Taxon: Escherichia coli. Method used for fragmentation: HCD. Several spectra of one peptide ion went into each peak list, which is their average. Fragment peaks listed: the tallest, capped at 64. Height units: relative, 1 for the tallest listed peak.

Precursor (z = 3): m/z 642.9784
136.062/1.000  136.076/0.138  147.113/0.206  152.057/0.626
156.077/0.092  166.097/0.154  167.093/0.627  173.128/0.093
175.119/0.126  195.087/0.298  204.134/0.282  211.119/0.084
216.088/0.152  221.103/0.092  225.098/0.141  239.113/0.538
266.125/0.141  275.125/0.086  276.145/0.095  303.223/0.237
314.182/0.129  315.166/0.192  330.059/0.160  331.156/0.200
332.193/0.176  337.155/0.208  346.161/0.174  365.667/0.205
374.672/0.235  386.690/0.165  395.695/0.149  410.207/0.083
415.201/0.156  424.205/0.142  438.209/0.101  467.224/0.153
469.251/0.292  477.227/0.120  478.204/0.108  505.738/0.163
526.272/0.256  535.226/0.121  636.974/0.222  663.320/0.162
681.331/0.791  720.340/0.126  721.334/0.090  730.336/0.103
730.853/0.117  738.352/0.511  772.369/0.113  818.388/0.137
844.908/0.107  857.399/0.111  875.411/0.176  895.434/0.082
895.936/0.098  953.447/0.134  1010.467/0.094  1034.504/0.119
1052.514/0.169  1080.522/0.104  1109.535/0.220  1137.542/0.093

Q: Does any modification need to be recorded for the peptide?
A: The answer is no.

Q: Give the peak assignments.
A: 204.134 y2 | 526.272 y5 | 738.352 y7 | 875.411 y8 | 438.209 y8(2+) | 1137.542 y10 | 730.853 y13(2+) | 844.908 y15(2+) | 895.434 y16(2+) | 239.113 b2 | 467.224 b4 | 346.161 b6(2+) | 395.695 b7(2+) | 953.447 b8 | 477.227 b8(2+) | 1052.514 b9 | 720.340 y7-H2O | 857.399 y8-H2O | 221.103 b2-H2O | 337.155 b6-H2O(2+) | 772.369 b7-H2O | 386.690 b7-H2O(2+) | 1034.504 b9-H2O | 211.119 a2 | 636.974 prec-H2O(3+) | 314.182 int. QGK | 478.204 int. PDHQ | 535.226 int. PDHQG | 663.320 int. PDHQGK | 136.076 Imm-Y | 721.334 y7-H2O M+1 | 895.936 y16(2+) M+1

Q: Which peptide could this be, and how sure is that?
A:
#1 HTVEHSVYVHPDHQGKG: secure

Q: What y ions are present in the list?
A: y2, y5, y7, y8, y10, y13, y15 and y16.

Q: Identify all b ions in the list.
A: b2, b4, b6, b7, b8 and b9.